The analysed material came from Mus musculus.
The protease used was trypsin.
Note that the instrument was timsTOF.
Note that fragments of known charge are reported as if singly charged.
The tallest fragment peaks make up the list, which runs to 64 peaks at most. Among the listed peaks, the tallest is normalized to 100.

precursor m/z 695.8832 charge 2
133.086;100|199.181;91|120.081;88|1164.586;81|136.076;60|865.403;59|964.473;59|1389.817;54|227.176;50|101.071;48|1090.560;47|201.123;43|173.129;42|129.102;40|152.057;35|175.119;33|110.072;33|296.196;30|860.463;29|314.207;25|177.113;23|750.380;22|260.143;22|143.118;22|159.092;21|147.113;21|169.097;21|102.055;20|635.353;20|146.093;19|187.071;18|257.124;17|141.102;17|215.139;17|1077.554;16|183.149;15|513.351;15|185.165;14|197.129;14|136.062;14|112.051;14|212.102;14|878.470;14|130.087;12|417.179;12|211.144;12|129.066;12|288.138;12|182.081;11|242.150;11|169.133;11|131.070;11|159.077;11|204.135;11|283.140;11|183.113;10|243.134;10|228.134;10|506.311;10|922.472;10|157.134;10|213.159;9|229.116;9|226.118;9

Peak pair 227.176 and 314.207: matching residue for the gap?
A difference of 87.031 is observed; it matches serine (S), residue mass 87.032.

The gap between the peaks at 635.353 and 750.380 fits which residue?
The step is 115.027; aspartate (D) has residue mass 115.027 and matches it.

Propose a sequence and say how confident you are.
LLSLVDDEAFIR (99%)

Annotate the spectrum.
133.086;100 [none]|199.181;91 [a2]|120.081;88 [Imm-F]|1164.586;81 [y10]|136.076;60 [none]|865.403;59 [y7]|964.473;59 [y8]|1389.817;54 [none]|227.176;50 [b2]|101.071;48 [none]|1090.560;47 [none]|201.123;43 [none]|173.129;42 [none]|129.102;40 [none]|152.057;35 [none]|175.119;33 [y1]|110.072;33 [none]|296.196;30 [b3-H2O]|860.463;29 [none]|314.207;25 [b3]|177.113;23 [none]|750.380;22 [y6]|260.143;22 [none]|143.118;22 [none]|159.092;21 [none]|147.113;21 [none]|169.097;21 [none]|102.055;20 [Imm-E]|635.353;20 [y5]|146.093;19 [none]|187.071;18 [none]|257.124;17 [none]|141.102;17 [none]|215.139;17 [none]|1077.554;16 [y9]|183.149;15 [none]|513.351;15 [none]|185.165;14 [none]|197.129;14 [none]|136.062;14 [none]|112.051;14 [none]|212.102;14 [none]|878.470;14 [none]|130.087;12 [none]|417.179;12 [none]|211.144;12 [none]|129.066;12 [none]|288.138;12 [none]|182.081;11 [none]|242.150;11 [none]|169.133;11 [none]|131.070;11 [none]|159.077;11 [none]|204.135;11 [none]|283.140;11 [none]|183.113;10 [none]|243.134;10 [none]|228.134;10 [none]|506.311;10 [y4]|922.472;10 [none]|157.134;10 [none]|213.159;9 [none]|229.116;9 [none]|226.118;9 [none]

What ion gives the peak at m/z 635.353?
m/z 635.353 corresponds to y5, i.e. the last 5 residues (EAFIR), charge 1+.

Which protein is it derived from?
Glycogen phosphorylase, brain form (Pygb, Q8CI94), residues 522 to 533.

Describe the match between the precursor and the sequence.
That is an error of +1.1 ppm, since the calculated m/z is 695.8825.